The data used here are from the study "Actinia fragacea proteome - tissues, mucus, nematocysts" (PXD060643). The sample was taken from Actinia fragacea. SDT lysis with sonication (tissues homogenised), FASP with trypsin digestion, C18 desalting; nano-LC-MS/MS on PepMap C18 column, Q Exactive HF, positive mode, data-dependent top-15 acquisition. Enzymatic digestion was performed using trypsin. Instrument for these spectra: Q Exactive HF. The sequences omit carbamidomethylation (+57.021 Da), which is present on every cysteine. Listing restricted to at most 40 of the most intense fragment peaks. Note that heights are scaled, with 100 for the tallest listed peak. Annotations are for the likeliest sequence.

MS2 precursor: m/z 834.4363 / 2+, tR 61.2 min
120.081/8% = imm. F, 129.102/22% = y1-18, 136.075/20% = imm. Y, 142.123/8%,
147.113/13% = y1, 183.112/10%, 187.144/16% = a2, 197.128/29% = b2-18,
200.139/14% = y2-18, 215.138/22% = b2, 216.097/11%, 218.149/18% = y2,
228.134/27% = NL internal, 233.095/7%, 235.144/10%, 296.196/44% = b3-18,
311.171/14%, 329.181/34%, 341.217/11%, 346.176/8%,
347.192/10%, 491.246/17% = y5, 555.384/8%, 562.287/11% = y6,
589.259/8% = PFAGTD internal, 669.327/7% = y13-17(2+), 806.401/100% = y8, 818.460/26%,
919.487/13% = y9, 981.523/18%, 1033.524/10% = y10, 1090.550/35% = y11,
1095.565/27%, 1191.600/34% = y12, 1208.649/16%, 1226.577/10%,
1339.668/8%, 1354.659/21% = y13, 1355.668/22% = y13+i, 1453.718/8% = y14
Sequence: LTVYTGNLPFAGTDAK (confidence 0.99)
Elemental formula: C76H118N18O24 | Monoisotopic mass: 1666.8566 Da | Precursor error: +0.8 ppm | Bond coverage: 11 of 15 | From protein: Metalloendopeptidase (LOC116288032, A0A6P8H2I2) | Position in protein: 259-274 | Neutral mass: 1666.858 Da